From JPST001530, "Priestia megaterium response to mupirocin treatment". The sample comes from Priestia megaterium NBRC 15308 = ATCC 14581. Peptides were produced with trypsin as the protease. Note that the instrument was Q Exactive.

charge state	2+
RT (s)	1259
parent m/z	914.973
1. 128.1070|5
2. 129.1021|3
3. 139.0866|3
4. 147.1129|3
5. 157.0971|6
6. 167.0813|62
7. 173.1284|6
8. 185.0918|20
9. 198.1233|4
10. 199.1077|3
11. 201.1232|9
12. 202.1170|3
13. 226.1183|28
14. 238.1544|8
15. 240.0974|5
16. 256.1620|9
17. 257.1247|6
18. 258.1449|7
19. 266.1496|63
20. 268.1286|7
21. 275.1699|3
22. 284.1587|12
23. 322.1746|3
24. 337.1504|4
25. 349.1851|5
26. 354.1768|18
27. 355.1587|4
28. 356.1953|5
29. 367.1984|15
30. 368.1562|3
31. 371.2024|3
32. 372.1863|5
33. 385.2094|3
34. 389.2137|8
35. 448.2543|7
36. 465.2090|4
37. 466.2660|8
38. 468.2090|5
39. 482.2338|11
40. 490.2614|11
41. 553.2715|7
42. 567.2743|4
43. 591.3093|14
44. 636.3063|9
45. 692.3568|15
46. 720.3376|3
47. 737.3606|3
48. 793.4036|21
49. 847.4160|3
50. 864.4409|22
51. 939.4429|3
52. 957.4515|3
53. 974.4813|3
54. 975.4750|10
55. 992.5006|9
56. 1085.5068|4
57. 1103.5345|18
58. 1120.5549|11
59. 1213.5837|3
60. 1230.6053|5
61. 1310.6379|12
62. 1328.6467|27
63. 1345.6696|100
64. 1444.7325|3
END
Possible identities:
#1 VTPSVPQQQATTTTNQK (confidence 99%)
Formula: C76H129N23O29; Calculated mass: 1827.9327 Da; Bond coverage: 13 of 16; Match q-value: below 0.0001; Protein: Uncharacterized protein (BG04_437, A0A0B6AEG4); Position in protein: 46-62; Species: Priestia megaterium; Precursor neutral mass: 1827.931 Da; Residues whose order the peaks leave open: V1-T2, P3-S4, P6-Q7
Peak annotations: 129.1021 is y1-H2O, 147.1129 is y1, 157.0971 is int PS-CO, 167.0813 is int PS-H2O, 173.1284 is a2, 185.0918 is int PS, 198.1233 is int PQ-CO, 199.1077 is int TP, 201.1232 is b2, 226.1183 is int PQ, 257.1247 is int QQ, 258.1449 is y2-NH3, 266.1496 is int PSV-H2O, 275.1699 is y2, 284.1587 is int PSV, 354.1768 is int PQQ, 367.1984 is b4-H2O, 371.2024 is y3-H2O, 372.1863 is y3-NH3, 385.2094 is b4, 389.2137 is y3, 466.2660 is b5-H2O, 482.2338 is int PQQQ, 490.2614 is y4, 553.2715 is int PQQQA, 591.3093 is y5, 692.3568 is y6, 793.4036 is y7, 847.4160 is y8-NH3, 864.4409 is y8, 974.4813 is y9-H2O, 975.4750 is y9-NH3, 992.5006 is y9, 1103.5345 is y10-NH3, 1120.5549 is y10, 1230.6053 is y11-H2O, 1328.6467 is y12-NH3, 1345.6696 is y12, 1444.7325 is y13